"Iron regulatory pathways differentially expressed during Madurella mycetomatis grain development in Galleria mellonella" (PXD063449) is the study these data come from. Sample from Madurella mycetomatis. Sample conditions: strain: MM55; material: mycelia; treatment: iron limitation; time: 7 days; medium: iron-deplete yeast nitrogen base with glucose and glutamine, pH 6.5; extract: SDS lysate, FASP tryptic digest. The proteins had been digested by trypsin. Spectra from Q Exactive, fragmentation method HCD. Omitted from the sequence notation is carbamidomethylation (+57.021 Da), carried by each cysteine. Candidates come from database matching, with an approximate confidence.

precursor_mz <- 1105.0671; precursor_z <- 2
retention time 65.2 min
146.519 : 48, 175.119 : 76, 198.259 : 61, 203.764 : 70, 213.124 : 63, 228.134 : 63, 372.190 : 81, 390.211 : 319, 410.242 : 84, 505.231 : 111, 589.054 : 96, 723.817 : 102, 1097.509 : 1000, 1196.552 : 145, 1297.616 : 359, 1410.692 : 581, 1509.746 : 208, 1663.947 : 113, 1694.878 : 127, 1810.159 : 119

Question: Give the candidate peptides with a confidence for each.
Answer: LGGTVSNAVITVPAYFNDSQR, 0.99

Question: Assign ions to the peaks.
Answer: 175.12 y1, 228.13 b3, 372.19 internal VSNA, 390.21 y3, 410.24 b5-H2O, 505.23 y4, 1097.51 y9, 1196.55 y10, 1297.62 y11, 1410.69 y12, 1509.75 y13, 1694.88 y15